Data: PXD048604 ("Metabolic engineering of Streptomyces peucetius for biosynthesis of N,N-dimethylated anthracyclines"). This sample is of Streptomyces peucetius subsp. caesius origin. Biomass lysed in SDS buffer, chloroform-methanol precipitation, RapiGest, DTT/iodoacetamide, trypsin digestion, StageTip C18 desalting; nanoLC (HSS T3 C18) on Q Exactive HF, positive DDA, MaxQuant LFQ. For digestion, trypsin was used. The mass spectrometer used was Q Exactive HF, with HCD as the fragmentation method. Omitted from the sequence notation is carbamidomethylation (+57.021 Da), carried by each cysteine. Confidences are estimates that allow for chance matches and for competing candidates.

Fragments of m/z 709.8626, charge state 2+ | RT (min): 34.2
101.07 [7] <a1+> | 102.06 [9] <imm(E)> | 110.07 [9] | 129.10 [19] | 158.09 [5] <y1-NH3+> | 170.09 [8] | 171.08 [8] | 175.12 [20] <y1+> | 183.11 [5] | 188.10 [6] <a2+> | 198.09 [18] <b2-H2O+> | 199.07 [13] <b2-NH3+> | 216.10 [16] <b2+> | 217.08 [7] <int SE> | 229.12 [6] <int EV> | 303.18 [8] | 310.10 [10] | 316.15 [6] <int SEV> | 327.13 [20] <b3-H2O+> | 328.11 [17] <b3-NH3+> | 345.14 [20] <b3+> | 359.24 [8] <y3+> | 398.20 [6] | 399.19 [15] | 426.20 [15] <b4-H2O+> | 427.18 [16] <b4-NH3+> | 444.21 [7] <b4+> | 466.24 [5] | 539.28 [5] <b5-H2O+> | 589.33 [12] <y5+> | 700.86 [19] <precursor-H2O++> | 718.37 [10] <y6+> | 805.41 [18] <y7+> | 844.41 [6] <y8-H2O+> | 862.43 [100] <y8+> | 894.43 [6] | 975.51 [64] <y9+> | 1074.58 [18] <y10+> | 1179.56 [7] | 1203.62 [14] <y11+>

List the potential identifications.
QSEVLGSETELAR (0.99)

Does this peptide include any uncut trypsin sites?
None present.